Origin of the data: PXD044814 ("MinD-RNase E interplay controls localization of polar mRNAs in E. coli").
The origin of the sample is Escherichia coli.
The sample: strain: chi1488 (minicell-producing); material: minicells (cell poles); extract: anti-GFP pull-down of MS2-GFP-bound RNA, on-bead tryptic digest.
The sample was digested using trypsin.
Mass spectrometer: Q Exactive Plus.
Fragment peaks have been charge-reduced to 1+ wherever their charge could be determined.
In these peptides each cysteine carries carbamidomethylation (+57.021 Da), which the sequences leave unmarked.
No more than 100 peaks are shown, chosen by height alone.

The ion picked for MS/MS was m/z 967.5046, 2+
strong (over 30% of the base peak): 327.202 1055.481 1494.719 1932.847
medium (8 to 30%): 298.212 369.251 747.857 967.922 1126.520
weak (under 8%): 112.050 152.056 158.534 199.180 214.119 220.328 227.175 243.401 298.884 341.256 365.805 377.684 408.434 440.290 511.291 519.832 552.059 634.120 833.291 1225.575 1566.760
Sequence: LIAAAPTAVAPEESGFYAR
Confidence: 0.90
Modifications: none; Calculated mass: 1932.9945 Da; Mass error: +0.1 ppm; Bond coverage: 7 of 18; Source protein: Thioredoxin/glutathione peroxidase BtuE (btuE, P06610); Location: 111-129; Neutral mass: 1932.995 Da
Fragment ions: 199.180 a2; 214.119 internal-AAA; 227.175 b2; 298.212 b3; 327.202 internal-IAAA; 341.256 a4; 369.251 b4; 440.290 b5; 747.857 y14(2+); 1055.481 y9; 1126.520 y10; 1225.575 y11; 1494.719 y14